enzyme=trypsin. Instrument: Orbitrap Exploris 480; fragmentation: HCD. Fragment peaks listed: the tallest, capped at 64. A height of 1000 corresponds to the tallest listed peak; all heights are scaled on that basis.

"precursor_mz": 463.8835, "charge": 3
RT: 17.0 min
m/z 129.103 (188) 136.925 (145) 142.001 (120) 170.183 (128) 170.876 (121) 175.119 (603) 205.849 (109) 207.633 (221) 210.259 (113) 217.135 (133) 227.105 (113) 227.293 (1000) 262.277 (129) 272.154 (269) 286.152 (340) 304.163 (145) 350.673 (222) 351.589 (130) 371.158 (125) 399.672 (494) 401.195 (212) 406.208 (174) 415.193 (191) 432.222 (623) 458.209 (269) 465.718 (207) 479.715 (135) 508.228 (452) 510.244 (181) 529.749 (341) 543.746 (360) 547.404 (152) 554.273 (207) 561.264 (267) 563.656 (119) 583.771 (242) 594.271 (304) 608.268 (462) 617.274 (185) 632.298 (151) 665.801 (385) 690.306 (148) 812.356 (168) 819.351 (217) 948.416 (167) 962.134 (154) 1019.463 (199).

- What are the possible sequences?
  RREEEEEGAER 99%

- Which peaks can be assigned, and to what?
  - y1 +R, 175.119
- y2 +E, 304.163
- y4 +GA, 432.222
- y5 +E, 561.264
- y6 +E, 690.306
- y7 +E, 819.351
- y10^2 +REE, 617.274
- b4^2, 286.152
- b5^2 +E, 350.673
- b6^2 +E, 415.193
- b7^2 +E, 479.715
- b8^2 +G, 508.228
- b9^2 +A, 543.746
- b10^2 +E, 608.268
- b4-17, 554.273
- b6-17, 812.356
- p-17^3, 458.209

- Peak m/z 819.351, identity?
  The ion observed at m/z 819.351 is y7. It represents the last 7 residues (EEEGAER), charge 1+.